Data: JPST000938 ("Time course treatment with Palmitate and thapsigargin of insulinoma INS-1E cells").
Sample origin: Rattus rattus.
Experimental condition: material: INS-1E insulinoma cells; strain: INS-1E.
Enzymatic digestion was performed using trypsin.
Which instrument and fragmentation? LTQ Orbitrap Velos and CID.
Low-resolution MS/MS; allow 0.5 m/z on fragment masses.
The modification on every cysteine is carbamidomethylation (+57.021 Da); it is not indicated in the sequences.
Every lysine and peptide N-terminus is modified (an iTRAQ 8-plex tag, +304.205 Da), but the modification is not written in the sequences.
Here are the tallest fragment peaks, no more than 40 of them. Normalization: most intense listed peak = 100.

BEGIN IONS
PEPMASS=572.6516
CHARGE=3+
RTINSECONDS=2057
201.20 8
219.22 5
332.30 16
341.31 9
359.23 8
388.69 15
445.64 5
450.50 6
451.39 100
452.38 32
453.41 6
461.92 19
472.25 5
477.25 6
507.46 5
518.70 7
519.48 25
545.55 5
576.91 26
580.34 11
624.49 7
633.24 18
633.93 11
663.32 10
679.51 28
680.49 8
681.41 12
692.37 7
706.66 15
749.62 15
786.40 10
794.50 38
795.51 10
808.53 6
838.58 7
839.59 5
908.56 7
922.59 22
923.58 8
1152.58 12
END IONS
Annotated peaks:
- y1, 451.39
- y3, 679.51
- y4, 808.53
- y5, 922.59
- y5(2+), 461.92
- y6(2+), 518.70
- b2, 580.34
- b3, 681.41
- b3(2+), 341.31
- b4, 794.50
- b5, 908.56
- b6(2+), 519.48
- b7, 1152.58
- b7(2+), 576.91
- b3-18, 663.32
- b4-18(2+), 388.69
- y8(2+) or b8(2+), 633.24
- y3 iso1, 680.49
- b4 iso1, 795.51
- y5 iso1, 923.58
Likeliest peptide: M(+15.99)QTINEDLK (confidence 99%)
Modified residues: oxidation on M1
Molecular formula: C59[13C]14H126N18[15N]2O24S
Calculated mass: 1714.9385 Da
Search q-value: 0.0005
Neutral mass: 1714.933 Da
Residues whose order the peaks leave open: M1-Q2